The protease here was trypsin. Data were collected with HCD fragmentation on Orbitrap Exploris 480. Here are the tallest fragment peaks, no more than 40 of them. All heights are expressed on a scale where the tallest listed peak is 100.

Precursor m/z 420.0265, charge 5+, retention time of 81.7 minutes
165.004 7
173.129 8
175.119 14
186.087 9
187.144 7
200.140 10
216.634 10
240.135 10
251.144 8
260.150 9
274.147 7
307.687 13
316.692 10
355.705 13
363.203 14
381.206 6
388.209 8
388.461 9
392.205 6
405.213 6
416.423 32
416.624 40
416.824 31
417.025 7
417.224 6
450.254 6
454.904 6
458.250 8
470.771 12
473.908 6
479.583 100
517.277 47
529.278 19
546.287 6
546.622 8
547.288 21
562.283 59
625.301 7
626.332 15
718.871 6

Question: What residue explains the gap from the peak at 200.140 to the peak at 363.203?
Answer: With a residue mass of 163.063, tyrosine (Y) matches the gap of 163.063.

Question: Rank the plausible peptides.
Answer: AKYPSLGQKPGGSDFLM[+15.9949]KR [0.99]

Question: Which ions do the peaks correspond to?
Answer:
  175.119 y1
  186.087 internal GQ
  200.140 b2
  274.147 b5^2+
  355.705 y5^2+
  363.203 b3
  416.423 p-18^5+
  416.624 p-17^5+
  416.824 p-17^5+ iso1
  417.025 p-17^5+ iso2
  417.224 p-17^5+ iso3
  450.254 y3
  479.583 y13^3+
  517.277 y14^3+
  529.278 b5-18
  546.287 y15^3+
  546.622 y15^3+ iso1
  547.288 b5
  562.283 y10^2+
  626.332 y11^2+
  718.871 y13^2+

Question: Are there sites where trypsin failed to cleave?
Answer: 2 found, after K2 and K18.

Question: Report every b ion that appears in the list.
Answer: b2, b3 and b5.

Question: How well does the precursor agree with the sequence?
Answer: The error is +3.7 ppm, given a calculated m/z of 420.0250.